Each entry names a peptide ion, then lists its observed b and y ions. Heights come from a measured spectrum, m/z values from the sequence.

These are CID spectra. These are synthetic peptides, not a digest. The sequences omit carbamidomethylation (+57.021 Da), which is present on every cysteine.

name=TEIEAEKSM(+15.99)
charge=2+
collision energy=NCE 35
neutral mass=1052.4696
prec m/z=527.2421
"M/Z","relative abundance (%)","Ion"
"166.053","39","y1"
"231.098","26","b2"
"253.085","2","y2"
"344.182","15","b3"
"381.180","14","y3"
"401.203","1","b7^2"
"412.197","22","y7^2"
"444.719","100","b8^2"
"544.261","1","b5"
"581.260","3","y5"
"673.304","2","b6"
"710.303","37","y6"
"801.399","3","b7"
"823.387","53","y7"
"888.431","64","b8"
"952.429","1","y8"

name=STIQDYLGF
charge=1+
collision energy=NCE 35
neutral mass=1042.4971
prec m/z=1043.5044
"M/Z","relative abundance (%)","Ion"
"302.171","1","b3"
"336.192","1","y3"
"430.230","3","b4"
"499.255","4","y4"
"545.257","9","b5"
"614.282","4","y5"
"708.320","35","b6"
"742.341","15","y6"
"821.404","100","b7"
"855.425","9","y7"
"878.425","75","b8"
"956.472","1","y8"

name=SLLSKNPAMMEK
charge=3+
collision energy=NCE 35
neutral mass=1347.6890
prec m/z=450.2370
"M/Z","relative abundance (%)","Ion"
"147.113","1","y1"
"201.123","8","b2"
"265.171","1","b5^2"
"269.622","1","y4^2"
"276.155","1","y2"
"305.140","1","y5^2"
"314.207","2","b3"
"322.192","1","b6^2"
"353.667","3","y6^2"
"370.719","1","b7^2"
"401.239","1","b4"
"406.237","6","b8^2"
"407.196","2","y3"
"471.758","1","b9^2"
"474.736","1","y8^2"
"518.252","9","y9^2"
"529.334","1","b5"
"537.278","1","b10^2"
"538.236","8","y4"
"574.794","100","y10^2"
"609.273","1","y5"
"631.336","1","y11^2"
"643.377","1","b6"
"706.326","1","y6"
"811.467","1","b8"
"820.369","1","y7"
"942.508","1","b9"
"948.464","1","y8"

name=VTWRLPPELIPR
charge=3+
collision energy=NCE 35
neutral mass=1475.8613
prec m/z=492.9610
"M/Z","relative abundance (%)","Ion"
"175.119","1","y1"
"193.132","1","y3^2"
"201.123","14","b2"
"249.674","2","y4^2"
"272.156","11","b4^2"
"272.172","11","y2"
"314.195","1","y5^2"
"328.698","4","b5^2"
"362.721","4","y6^2"
"377.224","32","b6^2"
"385.256","11","y3"
"387.203","1","b3"
"411.248","75","y7^2"
"425.750","15","b7^2"
"467.790","8","y8^2"
"498.340","17","y4"
"543.304","4","b4"
"545.840","7","y9^2"
"546.814","13","b9^2"
"603.356","8","b10^2"
"627.382","9","y5"
"638.880","100","y10^2"
"656.388","31","b5"
"689.404","16","y11^2"
"724.435","31","y6"
"753.441","1","b6"
"821.488","4","y7"
"934.572","1","y8"
"979.536","3","b8"
"1092.620","1","b9"

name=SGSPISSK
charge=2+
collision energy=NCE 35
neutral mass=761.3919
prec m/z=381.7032
"M/Z","relative abundance (%)","Ion"
"145.061","21","b2"
"147.113","3","y1"
"232.093","51","b3"
"234.145","3","y2"
"266.160","10","y5^2"
"309.676","32","y6^2"
"321.177","12","y3"
"329.146","2","b4"
"338.187","2","y7^2"
"434.261","4","y4"
"442.230","6","b5"
"529.262","4","b6"
"531.314","100","y5"
"616.294","1","b7"
"618.346","37","y6"
"675.367","4","y7"

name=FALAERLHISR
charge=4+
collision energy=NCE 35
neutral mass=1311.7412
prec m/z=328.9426
"M/Z","relative abundance (%)","Ion"
"171.436","1","y4^3"
"175.119","1","y1"
"188.121","2","y3^2"
"209.131","1","y5^3"
"219.113","7","b2"
"261.165","1","y6^3"
"262.151","4","y2"
"304.179","2","y7^3"
"313.512","1","b8^3"
"327.858","1","y8^3"
"332.197","1","b3"
"351.206","1","b9^3"
"365.552","100","y9^3"
"375.235","3","y3"
"389.232","80","y10^3"
"391.243","1","y6^2"
"401.235","1","b7^2"
"403.234","1","b4"
"455.764","8","y7^2"
"469.764","4","b8^2"
"491.283","39","y8^2"
"512.294","1","y4"
"526.306","1","b9^2"
"532.277","1","b5"
"547.825","1","y9^2"
"583.344","1","y10^2"
"625.378","1","y5"
"688.378","1","b6"
"801.462","1","b7"

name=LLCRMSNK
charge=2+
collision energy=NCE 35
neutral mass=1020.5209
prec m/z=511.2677
"M/Z","relative abundance (%)","Ion"
"147.113","11","y1"
"227.175","30","b2"
"240.118","8","y4^2"
"261.156","14","y2"
"272.157","12","b4^2"
"318.168","6","y5^2"
"348.188","17","y3"
"381.193","7","b6^2"
"398.184","46","y6^2"
"438.215","13","b7^2"
"454.726","89","y7^2"
"479.228","100","y4"
"543.307","19","b4"
"635.329","26","y5"
"674.348","34","b5"
"761.380","32","b6"
"795.360","94","y6"
"875.423","69","b7"
"908.444","8","y7"

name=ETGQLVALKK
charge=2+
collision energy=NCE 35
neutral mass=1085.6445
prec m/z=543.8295
"M/Z","relative abundance (%)","Ion"
"231.098","7","b2"
"275.208","27","y2"
"279.702","1","y5^2"
"288.119","2","b3"
"336.244","3","y6^2"
"388.292","22","y3"
"400.274","6","y7^2"
"416.178","5","b4"
"428.784","61","y8^2"
"459.329","99","y4"
"470.777","8","b9^2"
"479.308","100","y9^2"
"529.262","7","b5"
"558.397","75","y5"
"628.330","10","b6"
"671.481","77","y6"
"699.367","6","b7"
"799.540","12","y7"
"812.451","17","b8"
"856.561","60","y8"
"940.546","16","b9"
"957.609","1","y9"

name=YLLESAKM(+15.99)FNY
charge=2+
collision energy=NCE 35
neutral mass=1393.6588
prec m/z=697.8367
"M/Z","relative abundance (%)","Ion"
"277.155","37","b2"
"296.124","20","y2"
"390.239","20","b3"
"395.184","1","y6^2"
"403.226","1","b7^2"
"438.700","1","y7^2"
"443.193","6","y3"
"476.744","3","b8^2"
"503.221","2","y8^2"
"519.281","33","b4"
"550.278","24","b9^2"
"559.763","20","y9^2"
"590.228","16","y4"
"606.313","12","b5"
"607.300","100","b10^2"
"616.305","5","y10^2"
"677.350","24","b6"
"718.323","30","y5"
"789.360","23","y6"
"805.445","8","b7"
"876.392","54","y7"
"952.481","16","b8"
"1005.435","35","y8"
"1099.549","59","b9"
"1118.519","38","y9"
"1213.592","12","b10"
"1231.603","3","y10"

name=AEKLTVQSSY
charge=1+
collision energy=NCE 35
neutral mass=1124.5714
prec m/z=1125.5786
"M/Z","relative abundance (%)","Ion"
"329.182","3","b3"
"356.145","1","y3"
"442.266","21","b4"
"484.204","5","y4"
"543.314","15","b5"
"583.272","2","y5"
"642.382","58","b6"
"684.320","6","y6"
"770.441","35","b7"
"797.404","9","y7"
"857.473","35","b8"
"925.499","35","y8"
"944.505","100","b9"
"1054.542","1","y9"

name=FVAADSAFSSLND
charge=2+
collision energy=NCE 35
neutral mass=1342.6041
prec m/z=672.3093
"M/Z","relative abundance (%)","Ion"
"247.144","9","b2"
"248.088","19","y2"
"318.181","9","b3"
"361.172","12","y3"
"389.218","16","b4"
"448.204","22","y4"
"504.245","26","b5"
"535.236","68","y5"
"591.277","46","b6"
"662.314","100","b7"
"682.304","33","y6"
"753.341","14","y7"
"809.383","89","b8"
"840.373","26","y8"
"896.415","38","b9"
"955.400","11","y9"
"983.447","24","b10"
"1026.438","17","y10"
"1096.531","36","b11"
"1097.475","22","y11"
"1196.543","1","y12"
"1210.574","3","b12"

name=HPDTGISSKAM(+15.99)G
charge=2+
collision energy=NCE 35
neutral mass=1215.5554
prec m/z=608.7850
"M/Z","relative abundance (%)","Ion"
"223.075","4","y2"
"235.119","54","b2"
"294.112","7","y3"
"311.153","1","b6^2"
"350.146","6","b3"
"422.207","4","y4"
"434.216","2","y9^2"
"451.194","2","b4"
"462.233","1","b9^2"
"497.751","6","b10^2"
"508.215","8","b5"
"509.239","8","y5"
"540.255","100","y11^2"
"571.269","12","b11^2"
"596.271","16","y6"
"621.299","8","b6"
"708.331","4","b7"
"709.355","3","y7"
"766.376","6","y8"
"795.363","4","b8"
"867.424","26","y9"
"923.458","9","b9"
"982.451","58","y10"
"994.495","3","b10"
"1079.504","17","y11"

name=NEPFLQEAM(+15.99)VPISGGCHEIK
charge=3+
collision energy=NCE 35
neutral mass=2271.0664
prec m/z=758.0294
"M/Z","relative abundance (%)","Ion"
"244.093","6","b2"
"260.197","1","y2"
"341.146","1","b3"
"372.179","1","y6^2"
"389.239","1","y3"
"444.206","2","y8^2"
"488.214","1","b4"
"500.748","1","y9^2"
"526.298","1","y4"
"549.274","5","y10^2"
"598.808","2","y11^2"
"601.298","2","b5"
"672.326","1","y12^2"
"686.329","2","y5"
"707.844","4","y13^2"
"729.357","4","b6"
"772.366","4","y14^2"
"800.372","1","y7"
"836.395","9","y15^2"
"858.399","1","b7"
"887.404","1","y8"
"892.937","5","y16^2"
"929.436","1","b8"
"942.424","2","b17^2"
"1000.488","1","y9"
"1014.998","100","y18^2"
"1063.488","1","b19^2"
"1079.519","1","y19^2"
"1097.541","2","y10"
"1175.540","2","b10"
"1196.609","1","y11"
"1272.593","1","b11"
"1385.677","1","b12"